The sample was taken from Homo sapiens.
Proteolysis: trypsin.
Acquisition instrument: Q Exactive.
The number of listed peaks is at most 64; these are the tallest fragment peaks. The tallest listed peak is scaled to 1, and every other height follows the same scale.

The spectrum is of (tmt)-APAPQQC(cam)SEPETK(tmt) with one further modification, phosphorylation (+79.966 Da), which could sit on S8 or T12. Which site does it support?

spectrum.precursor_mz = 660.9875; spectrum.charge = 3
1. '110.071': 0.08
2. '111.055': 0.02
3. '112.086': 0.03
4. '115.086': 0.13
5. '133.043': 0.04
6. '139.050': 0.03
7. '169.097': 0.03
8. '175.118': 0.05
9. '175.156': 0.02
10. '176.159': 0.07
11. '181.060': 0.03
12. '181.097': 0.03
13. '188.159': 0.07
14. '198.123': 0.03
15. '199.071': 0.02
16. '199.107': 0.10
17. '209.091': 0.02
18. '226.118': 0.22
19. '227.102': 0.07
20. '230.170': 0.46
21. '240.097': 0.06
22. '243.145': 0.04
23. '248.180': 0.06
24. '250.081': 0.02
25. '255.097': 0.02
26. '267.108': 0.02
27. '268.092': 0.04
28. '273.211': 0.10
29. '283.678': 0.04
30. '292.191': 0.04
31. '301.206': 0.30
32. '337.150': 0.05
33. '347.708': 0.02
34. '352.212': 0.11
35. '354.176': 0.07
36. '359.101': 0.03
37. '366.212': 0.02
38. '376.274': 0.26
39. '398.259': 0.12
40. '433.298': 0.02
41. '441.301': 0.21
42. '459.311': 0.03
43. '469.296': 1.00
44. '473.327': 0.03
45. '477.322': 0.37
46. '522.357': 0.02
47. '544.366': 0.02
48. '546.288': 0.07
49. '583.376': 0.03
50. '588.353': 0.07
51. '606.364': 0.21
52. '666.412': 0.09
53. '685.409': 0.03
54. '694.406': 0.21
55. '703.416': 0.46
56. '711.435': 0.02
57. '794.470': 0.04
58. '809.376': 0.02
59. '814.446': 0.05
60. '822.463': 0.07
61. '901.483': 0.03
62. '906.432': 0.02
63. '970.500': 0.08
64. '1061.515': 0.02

With the modification on S8 there is a fit to y2 at 477.322, y3 at 606.364 and y4 at 703.416; with it on T12 there is not. (tmt)-APAPQQC(cam)S(ph)EPETK(tmt), with S8 as the site.

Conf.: 99%
Matched peaks: imm. C(cam) at 133.043 | internal PA at 169.097 | internal PQ-CO at 198.123 | internal EP-CO at 199.107 | internal EP-H2O at 209.091 | internal PQ at 226.118 | internal EP at 227.102 | tag ion at 230.170 | a1 at 273.211 | b1 at 301.206 | y4^2 at 352.212 | internal PQQ at 354.176 | y1 at 376.274 | b2 at 398.259 | a3 at 441.301 | y2-H2O at 459.311 | b3 at 469.296 | y2 at 477.322 | y3-H2O at 588.353 | y3 at 606.364 | a5 at 666.412 | y4-H2O at 685.409 | b5 at 694.406 | y4 at 703.416 | a6 at 794.470 | y5-H2O at 814.446 | b6 at 822.463 | y6-H3PO4 at 901.483 | y7-H3PO4 at 1061.515